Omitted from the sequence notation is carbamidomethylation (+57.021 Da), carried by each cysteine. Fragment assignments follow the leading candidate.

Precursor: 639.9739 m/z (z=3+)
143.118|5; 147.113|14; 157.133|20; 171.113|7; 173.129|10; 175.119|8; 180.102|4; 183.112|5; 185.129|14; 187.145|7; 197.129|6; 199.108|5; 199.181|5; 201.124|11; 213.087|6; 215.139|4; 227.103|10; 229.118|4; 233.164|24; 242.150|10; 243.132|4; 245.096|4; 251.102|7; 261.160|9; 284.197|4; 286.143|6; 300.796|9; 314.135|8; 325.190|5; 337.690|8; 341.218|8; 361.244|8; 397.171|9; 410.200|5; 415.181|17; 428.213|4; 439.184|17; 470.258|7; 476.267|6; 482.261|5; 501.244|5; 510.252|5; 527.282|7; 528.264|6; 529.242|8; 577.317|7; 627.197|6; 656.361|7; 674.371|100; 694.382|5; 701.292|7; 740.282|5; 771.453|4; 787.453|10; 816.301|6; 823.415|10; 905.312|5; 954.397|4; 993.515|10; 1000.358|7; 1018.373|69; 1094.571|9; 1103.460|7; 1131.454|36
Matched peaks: 147.11 [y1 +K]; 361.24 [y3 +TI]; 476.27 [y4 +D]; 577.32 [y5 +T]; 674.37 [y6 +P]; 337.69 [y6 2+]; 787.45 [y7 +I]; 529.24 [b4]; 701.29 [b6 +GD]; 1018.37 [b9 +N(deam)SD]; 1131.45 [b10 +I]; 656.36 [y6-H2O]; 1000.36 [b9-H2O]; 251.10 [a2]; 501.24 [a4]; 1103.46 [a10]; 171.11 [internal PT-CO]; 187.15 [internal TI-CO]; 197.13 [internal TI-H2O]; 199.11 [internal PT]; 201.12 [internal DI-CO]; 215.14 [internal TI]; 229.12 [internal DI]; 314.14 [internal PTD]; 415.18 [internal PTDT]; 528.26 [internal PTDTI]
Likeliest peptide: DYLHGDN(deam)SDIIPTDTIK
Probability correct: 98%
Precursor mass error: -0.3 ppm; Explained intensity: 56%; Cleavages seen: 9 of 16; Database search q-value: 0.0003; Precursor neutral mass: 1916.900 Da; Order not fixed by the main ion series: D1-H4, G5-D6, N7-D9, T15-I16

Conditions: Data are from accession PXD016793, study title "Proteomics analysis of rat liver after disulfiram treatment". The biological source of the sample is Rattus norvegicus. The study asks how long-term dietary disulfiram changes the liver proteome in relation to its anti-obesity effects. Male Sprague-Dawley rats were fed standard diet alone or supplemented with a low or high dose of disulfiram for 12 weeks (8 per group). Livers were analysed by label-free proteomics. Experimental condition: strain: Sprague-Dawley; material: liver; treatment: none (standard diet alone); dose: 0 mg/kg body weight; medium: standard diet; time: 12 weeks. The proteins underwent trypsin digestion. Acquisition: HCD on Q Exactive.